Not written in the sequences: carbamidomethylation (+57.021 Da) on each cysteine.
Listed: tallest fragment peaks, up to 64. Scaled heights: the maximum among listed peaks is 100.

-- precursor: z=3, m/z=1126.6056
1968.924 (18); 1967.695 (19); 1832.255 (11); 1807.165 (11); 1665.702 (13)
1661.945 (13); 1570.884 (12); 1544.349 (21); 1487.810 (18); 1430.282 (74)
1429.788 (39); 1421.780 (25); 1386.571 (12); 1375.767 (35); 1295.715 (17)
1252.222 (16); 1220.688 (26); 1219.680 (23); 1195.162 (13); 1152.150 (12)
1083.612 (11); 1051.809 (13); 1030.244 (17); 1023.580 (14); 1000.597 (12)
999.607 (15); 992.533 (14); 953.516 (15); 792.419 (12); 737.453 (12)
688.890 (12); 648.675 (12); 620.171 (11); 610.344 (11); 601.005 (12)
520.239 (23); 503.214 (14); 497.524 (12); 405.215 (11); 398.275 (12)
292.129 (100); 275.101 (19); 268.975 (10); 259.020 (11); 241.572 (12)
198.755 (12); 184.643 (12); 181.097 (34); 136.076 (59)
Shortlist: {"YQLDPTASISAKVNNSSLIGVGYTQTLRPGVK": "60%"}
Neutral mass: 3376.795 Da
Ions assigned: {"y11": 1219.680, "y11²⁺": 610.344, "y13 +GV": 1375.767, "y23²⁺": 1195.162, "y28²⁺": 1429.788, "b2 +YQ": 292.129, "b3 +L": 405.215, "b4 +D": 520.239, "b2-NH3": 275.101, "b4-NH3": 503.214, "imm. Y": 136.076, "y11 M+1": 1220.688, "y28²⁺ M+1": 1430.282}

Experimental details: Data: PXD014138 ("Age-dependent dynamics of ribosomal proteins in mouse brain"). This sample is of Mus musculus origin. Conditions of this sample: strain: CD-1 IGS. Protease: trypsin. The mass spectrometer used for acquisition was Orbitrap Fusion.